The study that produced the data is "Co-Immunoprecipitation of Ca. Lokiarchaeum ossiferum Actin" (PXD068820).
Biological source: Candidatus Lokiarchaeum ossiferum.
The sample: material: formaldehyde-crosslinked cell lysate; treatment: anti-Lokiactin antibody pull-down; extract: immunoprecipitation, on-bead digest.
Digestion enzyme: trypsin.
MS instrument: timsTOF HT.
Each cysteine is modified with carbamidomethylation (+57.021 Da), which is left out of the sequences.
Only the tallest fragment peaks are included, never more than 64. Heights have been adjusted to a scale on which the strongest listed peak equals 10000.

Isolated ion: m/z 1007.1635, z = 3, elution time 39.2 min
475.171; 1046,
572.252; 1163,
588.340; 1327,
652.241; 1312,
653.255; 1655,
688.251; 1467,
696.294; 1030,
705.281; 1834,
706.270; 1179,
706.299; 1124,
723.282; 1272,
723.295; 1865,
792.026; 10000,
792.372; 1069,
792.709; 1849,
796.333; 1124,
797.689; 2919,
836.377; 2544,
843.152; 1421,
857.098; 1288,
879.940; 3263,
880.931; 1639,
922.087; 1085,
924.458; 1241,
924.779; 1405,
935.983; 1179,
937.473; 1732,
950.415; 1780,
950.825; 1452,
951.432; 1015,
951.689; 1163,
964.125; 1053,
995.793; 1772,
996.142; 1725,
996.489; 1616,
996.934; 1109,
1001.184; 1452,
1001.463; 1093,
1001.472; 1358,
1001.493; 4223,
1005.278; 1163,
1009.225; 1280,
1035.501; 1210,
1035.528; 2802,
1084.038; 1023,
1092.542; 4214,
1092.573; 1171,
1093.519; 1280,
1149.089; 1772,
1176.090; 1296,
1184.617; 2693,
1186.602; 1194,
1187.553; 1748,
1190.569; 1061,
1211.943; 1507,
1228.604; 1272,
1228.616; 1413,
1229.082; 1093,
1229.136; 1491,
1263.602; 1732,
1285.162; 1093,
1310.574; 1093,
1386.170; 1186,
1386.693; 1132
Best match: FTSDNSALNAQLTDTSAQHVTQTQALEK
Certainty: 90%
Other candidates: none
Chemical formula: C126H203N37O49 | Calculated monoisotopic mass: 3018.4530 Da | Mass error: +5.2 ppm | Bonds covered: 8 of 27 | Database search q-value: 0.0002 | Protein match: Transcription regulator TrmB N-terminal domain-containing protein (NEF87_001274, A0ABY6HQY6) | Protein positions: 288-315 | Species: Candidatus Lokiarchaeum | Residues the ladder does not order: F1-T2, S3-D4, N5-S6, A10-Q11, L12-T23, Q24-K28
Assigned peaks: precursor-NH3^3+ = 1001.493, y20^2+ = 1092.542, y19^2+ = 1035.528, y22^2+ = 1184.617, b8 = 836.377, b7 = 723.295, b7-H2O = 705.281, b9 = 950.415, y21^2+ = 1149.089, y5 = 588.340, y22-NH3^2+ = 1176.090, b21-NH3^2+ = 1093.519, y26^3+ = 924.458, y26^2+ = 1386.170, b7-NH3 = 706.270, y17^2+ = 935.983, y24^2+ = 1285.162, y20-NH3^2+ = 1084.038